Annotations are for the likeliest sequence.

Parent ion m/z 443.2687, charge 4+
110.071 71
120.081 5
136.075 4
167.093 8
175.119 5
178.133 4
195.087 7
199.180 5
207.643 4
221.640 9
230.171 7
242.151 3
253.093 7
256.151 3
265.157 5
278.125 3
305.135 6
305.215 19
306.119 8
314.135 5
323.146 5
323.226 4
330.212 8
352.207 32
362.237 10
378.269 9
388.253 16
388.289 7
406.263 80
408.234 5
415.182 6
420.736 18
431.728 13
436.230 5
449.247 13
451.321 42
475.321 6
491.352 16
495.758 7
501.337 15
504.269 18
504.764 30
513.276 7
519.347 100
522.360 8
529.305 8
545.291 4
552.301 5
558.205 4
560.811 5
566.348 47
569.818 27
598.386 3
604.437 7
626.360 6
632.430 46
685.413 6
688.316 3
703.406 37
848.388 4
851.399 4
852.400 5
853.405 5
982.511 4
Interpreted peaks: 451.321: y1 +K[TMTpro]; 566.348: y2 +D; 703.406: y3 +H; 352.207: y3^2+; 420.736: y4^2+ +H; 449.247: y5^2+ +G; 513.276: y6^2+ +Q; 569.818: y7^2+ +L; 626.360: y8^2+ +L; 406.263: b1 +[TMTpro]-T; 519.347: b2 +L; 632.430: b3 +L; 504.269: y6-18^2+; 504.764: y6-17^2+; 560.811: y7-18^2+; 501.337: b2-18; 378.269: a1; 491.352: a2; 604.437: a3; 167.093: int. GH-28; 195.087: int. GH; 242.151: int. LQ; 253.093: int. HD; 323.146: int. QGH; 436.230: int. LQGH; 110.071: immonium H; 305.215: tag ion
Proposed sequence: [TMTpro]-TLLLQGHHDK[TMTpro]
Reliability: very strong, 99%
Not ruled out: none close
Modifications: a TMTpro tag on the N-terminus and a TMTpro tag on K10
Elemental formula: C67[13C]14H134N18[15N]4O21
Error: +0.7 ppm
Explained intensity: 76%
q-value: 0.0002
From protein: WD repeat and FYVE domain-containing protein 1 (WDFY1, Q8IWB7)
Species: Homo sapiens
Order not fixed by the main ion series: none

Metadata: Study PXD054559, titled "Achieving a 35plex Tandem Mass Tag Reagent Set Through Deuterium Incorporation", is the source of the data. Sample source (organism): Homo sapiens. Sample conditions: material: cells. Digest: trypsin. The peptide ions were fragmented by HCD.